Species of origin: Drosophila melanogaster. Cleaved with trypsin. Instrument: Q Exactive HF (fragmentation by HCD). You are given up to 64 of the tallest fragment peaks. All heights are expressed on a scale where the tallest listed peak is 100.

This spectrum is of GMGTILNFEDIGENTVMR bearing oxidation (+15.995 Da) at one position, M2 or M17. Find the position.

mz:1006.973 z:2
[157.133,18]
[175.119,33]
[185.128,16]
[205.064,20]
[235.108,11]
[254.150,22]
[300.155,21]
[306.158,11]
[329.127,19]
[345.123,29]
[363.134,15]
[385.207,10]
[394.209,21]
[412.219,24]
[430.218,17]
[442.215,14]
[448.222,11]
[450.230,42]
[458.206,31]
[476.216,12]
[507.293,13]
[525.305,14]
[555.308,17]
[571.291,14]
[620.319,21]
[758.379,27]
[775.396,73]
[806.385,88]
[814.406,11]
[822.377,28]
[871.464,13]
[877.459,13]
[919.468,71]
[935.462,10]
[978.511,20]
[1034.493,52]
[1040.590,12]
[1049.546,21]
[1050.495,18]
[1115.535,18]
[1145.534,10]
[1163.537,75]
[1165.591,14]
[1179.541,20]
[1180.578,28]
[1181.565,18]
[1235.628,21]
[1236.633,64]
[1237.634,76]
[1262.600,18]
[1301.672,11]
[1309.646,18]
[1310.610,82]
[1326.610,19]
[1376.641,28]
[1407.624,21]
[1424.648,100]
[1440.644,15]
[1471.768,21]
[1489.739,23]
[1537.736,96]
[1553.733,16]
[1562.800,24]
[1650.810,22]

The modified residue is M2: GM[+15.9949]GTILNFEDIGENTVMR. It is M2, and not M17, that fits y7 at 806.385, y12 at 1424.648 and y13 at 1537.736.

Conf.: 0.99
Explained peaks:
- y1, 175.119
- y2, 306.158
- y5, 620.319
- y7, 806.385
- y8, 919.468
- y9, 1034.493
- y10, 1163.537
- y11, 1310.610
- y12, 1424.648
- y13, 1537.736
- y14, 1650.810
- b2, 205.064
- b4, 363.134
- b5, 476.216
- y10-H2O, 1145.534
- y12-NH3, 1407.624
- b4-H2O, 345.123
- b5-CH4SO, 412.219
- b5-H2O, 458.206
- b6-CH4SO, 525.305
- b6-H2O, 571.291
- a5, 448.222
- int IGE, 300.155